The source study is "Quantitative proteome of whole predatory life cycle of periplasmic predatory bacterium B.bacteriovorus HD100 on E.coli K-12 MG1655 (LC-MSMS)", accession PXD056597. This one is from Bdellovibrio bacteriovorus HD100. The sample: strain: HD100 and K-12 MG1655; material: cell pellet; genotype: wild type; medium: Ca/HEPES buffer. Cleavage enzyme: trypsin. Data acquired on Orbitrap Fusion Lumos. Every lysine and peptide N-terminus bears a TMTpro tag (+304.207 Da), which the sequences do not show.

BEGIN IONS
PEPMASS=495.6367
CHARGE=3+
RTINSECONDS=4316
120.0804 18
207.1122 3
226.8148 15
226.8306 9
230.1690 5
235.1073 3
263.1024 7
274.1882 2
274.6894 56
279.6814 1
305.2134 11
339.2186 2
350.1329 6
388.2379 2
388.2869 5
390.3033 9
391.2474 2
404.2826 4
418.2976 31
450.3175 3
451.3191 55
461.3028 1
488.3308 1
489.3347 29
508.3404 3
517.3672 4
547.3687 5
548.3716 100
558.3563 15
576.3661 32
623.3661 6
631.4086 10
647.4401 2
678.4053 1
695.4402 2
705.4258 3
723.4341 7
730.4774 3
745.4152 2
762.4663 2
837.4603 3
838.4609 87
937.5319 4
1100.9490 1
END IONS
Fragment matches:
mz,ion
451.32,y1+
548.37,y2+
274.69,y2++
647.44,y3+
762.47,y4+
418.30,b1+
489.33,b2+
576.37,b3+
723.43,b4+
838.46,b5+
937.53,b6+
558.36,b3-H2O+
705.43,b4-H2O+
390.30,a1+
695.44,a4+
207.11,internal SF-CO
235.11,internal SF
263.10,internal FD
350.13,internal SFD
120.08,immonium F
305.21,whole tag
Possible peptides:
1. IASFDVPK (0.99)
Modified residues: only the fixed ones; Formula: C57[13C]14H115N11[15N]4O18; Monoisotopic mass: 1483.8896 Da; Intensity explained: 84%; Bond coverage: 7 of 7; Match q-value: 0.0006; Organism: Bdellovibrio bacteriovorus; Order not fixed by the main ion series: none